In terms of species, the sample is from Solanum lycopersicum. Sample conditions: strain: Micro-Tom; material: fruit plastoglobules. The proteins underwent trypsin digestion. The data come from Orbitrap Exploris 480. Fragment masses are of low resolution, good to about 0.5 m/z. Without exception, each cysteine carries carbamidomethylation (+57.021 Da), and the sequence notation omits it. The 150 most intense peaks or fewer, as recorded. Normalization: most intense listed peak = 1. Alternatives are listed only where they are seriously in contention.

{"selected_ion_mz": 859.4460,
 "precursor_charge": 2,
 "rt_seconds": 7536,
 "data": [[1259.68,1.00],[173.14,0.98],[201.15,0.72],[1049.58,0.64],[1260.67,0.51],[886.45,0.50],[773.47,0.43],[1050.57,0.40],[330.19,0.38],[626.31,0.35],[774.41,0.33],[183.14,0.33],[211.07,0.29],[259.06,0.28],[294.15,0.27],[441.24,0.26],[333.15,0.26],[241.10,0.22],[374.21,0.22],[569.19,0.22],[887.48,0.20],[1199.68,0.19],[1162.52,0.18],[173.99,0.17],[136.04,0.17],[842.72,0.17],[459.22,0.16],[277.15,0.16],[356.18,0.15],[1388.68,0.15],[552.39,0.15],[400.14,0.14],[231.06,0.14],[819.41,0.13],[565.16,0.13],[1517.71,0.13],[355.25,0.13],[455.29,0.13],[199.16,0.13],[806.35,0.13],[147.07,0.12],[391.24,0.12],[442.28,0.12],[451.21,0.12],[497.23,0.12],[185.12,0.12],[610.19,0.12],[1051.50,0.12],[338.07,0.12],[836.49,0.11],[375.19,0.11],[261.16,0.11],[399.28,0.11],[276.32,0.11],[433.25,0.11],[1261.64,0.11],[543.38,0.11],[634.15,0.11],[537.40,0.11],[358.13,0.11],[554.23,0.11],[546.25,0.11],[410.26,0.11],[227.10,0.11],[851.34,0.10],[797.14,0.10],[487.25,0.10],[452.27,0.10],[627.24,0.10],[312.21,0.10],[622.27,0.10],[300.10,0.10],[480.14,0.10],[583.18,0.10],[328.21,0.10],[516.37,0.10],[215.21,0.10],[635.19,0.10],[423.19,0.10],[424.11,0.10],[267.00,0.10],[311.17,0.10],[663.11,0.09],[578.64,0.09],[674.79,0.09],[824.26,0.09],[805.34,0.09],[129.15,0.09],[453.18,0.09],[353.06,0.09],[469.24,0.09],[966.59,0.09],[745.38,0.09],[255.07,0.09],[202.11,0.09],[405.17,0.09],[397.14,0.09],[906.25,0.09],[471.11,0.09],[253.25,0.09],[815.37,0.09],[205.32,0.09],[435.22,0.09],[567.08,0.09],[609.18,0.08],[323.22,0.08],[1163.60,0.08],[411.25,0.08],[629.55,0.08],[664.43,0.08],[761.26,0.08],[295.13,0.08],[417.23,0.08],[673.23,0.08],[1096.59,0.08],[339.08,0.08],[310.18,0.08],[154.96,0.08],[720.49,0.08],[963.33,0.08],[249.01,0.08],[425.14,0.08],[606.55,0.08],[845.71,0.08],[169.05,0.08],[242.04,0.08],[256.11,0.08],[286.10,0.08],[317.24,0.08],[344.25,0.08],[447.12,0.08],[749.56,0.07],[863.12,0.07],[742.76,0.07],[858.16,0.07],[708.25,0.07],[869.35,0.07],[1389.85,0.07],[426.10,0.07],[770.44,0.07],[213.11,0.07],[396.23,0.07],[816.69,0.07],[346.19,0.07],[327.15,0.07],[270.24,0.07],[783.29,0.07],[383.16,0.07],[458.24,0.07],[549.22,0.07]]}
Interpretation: SLEEPIYLFGQFFK
Match confidence: 99%
Modifications: none; Monoisotopic mass: 1716.8763 Da; Error: +0.7 ppm; Backbone bonds with an ion: 12 of 13; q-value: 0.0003; Species: Solanum lycopersicum; Observed mass: 1716.877 Da
Marked peaks: 147.07: y1, 294.15: y2, 441.24: y3, 569.19: y4, 626.31: y5, 773.47: y6, 886.45: y7, 1049.58: y8, 1162.52: y9, 1259.68: y10, 1388.68: y11, 1517.71: y12, 201.15: b2, 330.19: b3, 459.22: b4, 277.15: y2-NH3, 423.19: y3-H2O, 869.35: y7-NH3, 183.14: b2-H2O, 312.21: b3-H2O, 173.14: a2, 136.04: Y immonium, 627.24: y5 isotope, 887.48: y7 isotope, 1050.57: y8 isotope, 1163.60: y9 isotope, 1260.67: y10 isotope, 1389.85: y11 isotope